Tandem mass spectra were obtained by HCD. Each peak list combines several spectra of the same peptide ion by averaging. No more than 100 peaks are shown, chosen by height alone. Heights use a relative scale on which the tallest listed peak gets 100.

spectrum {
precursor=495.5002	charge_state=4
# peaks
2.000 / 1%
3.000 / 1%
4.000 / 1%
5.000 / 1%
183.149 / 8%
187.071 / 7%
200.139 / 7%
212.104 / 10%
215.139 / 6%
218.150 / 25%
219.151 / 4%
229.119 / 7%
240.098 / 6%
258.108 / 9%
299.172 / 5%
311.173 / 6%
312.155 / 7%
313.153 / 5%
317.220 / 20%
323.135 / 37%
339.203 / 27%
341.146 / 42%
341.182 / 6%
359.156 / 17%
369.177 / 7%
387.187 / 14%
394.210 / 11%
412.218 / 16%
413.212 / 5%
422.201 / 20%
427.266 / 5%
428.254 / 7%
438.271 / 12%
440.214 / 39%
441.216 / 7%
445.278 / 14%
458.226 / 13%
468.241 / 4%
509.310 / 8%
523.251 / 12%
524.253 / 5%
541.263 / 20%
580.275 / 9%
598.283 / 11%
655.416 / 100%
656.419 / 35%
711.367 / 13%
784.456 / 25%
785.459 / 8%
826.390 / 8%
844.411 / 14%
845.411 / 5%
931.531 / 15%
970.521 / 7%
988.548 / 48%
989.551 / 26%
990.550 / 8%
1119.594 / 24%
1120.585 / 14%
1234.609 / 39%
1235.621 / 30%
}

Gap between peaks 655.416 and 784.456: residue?
For a gap of 129.040, the match is glutamate (E), with residue mass 129.043.

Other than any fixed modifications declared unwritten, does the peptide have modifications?
Yes. On the peptide: oxidation on M10.

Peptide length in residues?
Length: 19 residues.

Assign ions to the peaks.
218.15 y2; 317.22 y3; 445.28 y4; 655.42 y6; 784.46 y7; 931.53 y8; 988.55 y9; 187.07 b2; 258.11 b3; 359.16 b4; 458.23 b5; 844.41 b9; 200.14 y2-H2O; 427.27 y4-H2O; 428.25 y4-NH3; 240.10 b3-H2O; 341.15 b4-H2O; 440.21 b5-H2O; 541.26 b6-H2O; 598.28 b7-H2O; 711.37 b8-H2O; 826.39 b9-H2O; 229.12 int LD; 299.17 int QVA; 339.20 int PLQ; 387.19 int TGLD; 438.27 int PLQV; 468.24 int EPLQ; 509.31 int PLQVA; 219.15 y2 M+1; 441.22 b5-H2O M+1; 656.42 y6 M+1; 785.46 y7 M+1; 845.41 b9 M+1; 989.55 y9 M+1; 990.55 y9 M+2

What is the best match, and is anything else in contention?
EGATVTGLDM[+15.9949]GFEPLQVAK [0.99]